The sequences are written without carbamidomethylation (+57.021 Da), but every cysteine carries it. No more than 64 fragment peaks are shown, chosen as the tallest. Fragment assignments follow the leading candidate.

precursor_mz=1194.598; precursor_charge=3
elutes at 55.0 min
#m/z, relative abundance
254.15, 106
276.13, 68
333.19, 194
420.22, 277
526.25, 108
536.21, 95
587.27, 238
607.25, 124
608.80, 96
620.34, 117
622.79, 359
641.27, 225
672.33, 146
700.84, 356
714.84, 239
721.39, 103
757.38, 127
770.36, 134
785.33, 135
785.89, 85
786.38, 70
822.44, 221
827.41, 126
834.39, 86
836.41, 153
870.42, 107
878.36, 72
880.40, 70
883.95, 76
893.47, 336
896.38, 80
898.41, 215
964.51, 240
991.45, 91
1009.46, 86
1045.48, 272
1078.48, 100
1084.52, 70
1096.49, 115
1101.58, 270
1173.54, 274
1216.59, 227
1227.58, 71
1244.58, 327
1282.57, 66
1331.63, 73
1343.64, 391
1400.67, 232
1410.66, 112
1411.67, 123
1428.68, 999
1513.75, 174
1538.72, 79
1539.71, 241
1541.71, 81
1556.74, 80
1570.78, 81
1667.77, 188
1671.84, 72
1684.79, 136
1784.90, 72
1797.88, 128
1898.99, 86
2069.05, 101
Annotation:
276.13 internal FQ
333.19 y2
420.22 y3
526.25 b4
536.21 internal PDDHA
587.27 b10++
607.25 internal PDDHAA
608.80 y11++
620.34 y5
622.79 b11++
641.27 b5
672.33 b12++
700.84 b13++
714.84 y13++
721.39 y6
757.38 b14++
770.36 y14-NH3++
785.33 b7
785.89 b15++
822.44 y7
827.41 b16-H2O++
834.39 y15-NH3++
836.41 b16++
880.40 b8-H2O
883.95 b17-H2O++
893.47 y8
898.41 b8
964.51 y9
1045.48 b9
1101.58 y10
1173.54 b10
1216.59 y11
1244.58 b11
1331.63 y12
1343.64 b12
1400.67 b13
1410.66 y13-H2O
1411.67 y13-NH3
1428.68 y13
1513.75 b14
1538.72 y14-H2O
1539.71 y14-NH3
1556.74 y14
1570.78 b15
1667.77 y15-NH3
1671.84 b16
1684.79 y15
1784.90 b17
1797.88 y16
2069.05 y19
Sequences that fit:
* KMEHDGSLFQAVGIGTLLQQPDDHAATTSLSWK (99%)
Mods: none
Monoisotopic mass: 3580.7620 Da
Cleavages seen: 26 of 32
Organism: Homo sapiens
Order not fixed by the main ion series: K1-H4, G6-S7, S29-L30, W32-K33

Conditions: The sample was prepared from Homo sapiens. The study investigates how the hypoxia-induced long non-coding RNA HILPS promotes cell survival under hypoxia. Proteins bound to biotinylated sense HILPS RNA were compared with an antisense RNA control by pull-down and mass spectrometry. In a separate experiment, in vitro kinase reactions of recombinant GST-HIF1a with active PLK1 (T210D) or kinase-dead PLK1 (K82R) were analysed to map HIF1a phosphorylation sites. Peptides were produced with trypsin as the protease. The spectra come from Q Exactive, and fragmentation was by HCD.